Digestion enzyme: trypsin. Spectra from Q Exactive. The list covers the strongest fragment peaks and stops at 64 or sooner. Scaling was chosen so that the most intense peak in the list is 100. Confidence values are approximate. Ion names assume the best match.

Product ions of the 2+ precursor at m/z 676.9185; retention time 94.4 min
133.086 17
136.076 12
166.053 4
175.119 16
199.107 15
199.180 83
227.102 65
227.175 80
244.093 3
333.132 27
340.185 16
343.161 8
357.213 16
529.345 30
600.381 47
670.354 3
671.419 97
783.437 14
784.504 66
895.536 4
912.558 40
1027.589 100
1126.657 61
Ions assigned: 175.119 y1, 199.180 a2, 227.175 b2, 244.093 DQ internal, 343.161 VDQ internal, 529.345 y5, 600.381 y6, 671.419 y7, 784.504 y8, 895.536 y9-NH3, 912.558 y9, 1027.589 y10, 1126.657 y11
Shortlist:
* LLVDQLAAGLLAR 99%
Calculated mass: 1351.8187 Da
Error: +2.7 ppm
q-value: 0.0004
Observed mass: 1351.822 Da
Stretches of unproven order: G9-A12